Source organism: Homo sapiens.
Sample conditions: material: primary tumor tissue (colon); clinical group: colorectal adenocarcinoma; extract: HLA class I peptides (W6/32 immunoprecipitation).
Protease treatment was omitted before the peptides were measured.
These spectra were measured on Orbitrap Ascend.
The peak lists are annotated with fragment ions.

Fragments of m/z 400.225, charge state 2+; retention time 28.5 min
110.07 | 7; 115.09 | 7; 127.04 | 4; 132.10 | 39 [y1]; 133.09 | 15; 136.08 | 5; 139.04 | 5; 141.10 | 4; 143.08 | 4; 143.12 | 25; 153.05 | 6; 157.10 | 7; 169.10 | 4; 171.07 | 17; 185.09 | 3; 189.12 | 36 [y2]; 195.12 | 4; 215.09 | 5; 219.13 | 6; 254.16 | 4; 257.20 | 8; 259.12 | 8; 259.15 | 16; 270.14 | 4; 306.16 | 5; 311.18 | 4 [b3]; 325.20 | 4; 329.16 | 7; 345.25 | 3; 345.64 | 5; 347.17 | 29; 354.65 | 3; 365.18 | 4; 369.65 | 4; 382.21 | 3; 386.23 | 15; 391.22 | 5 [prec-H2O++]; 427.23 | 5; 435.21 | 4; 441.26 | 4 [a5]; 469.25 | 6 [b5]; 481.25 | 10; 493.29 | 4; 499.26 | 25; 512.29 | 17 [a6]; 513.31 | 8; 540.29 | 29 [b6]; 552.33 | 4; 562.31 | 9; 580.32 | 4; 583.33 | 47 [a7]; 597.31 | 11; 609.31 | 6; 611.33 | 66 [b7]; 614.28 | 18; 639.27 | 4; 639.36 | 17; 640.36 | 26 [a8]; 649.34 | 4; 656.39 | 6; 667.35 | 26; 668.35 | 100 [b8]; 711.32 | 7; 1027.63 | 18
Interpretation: GPRSAAAGL
Probability: 99%
Runners-up: n/a
PTMs: none
Theoretical neutral mass: 798.4348 Da
Explained intensity: 46%
Bonds covered: 5 of 8
Source protein: Transmembrane protein 131 (TMEM131, Q92545)
Species: Homo sapiens
Measured neutral mass: 798.435 Da
Order not shown by the fragments: G1-R3, S4-A5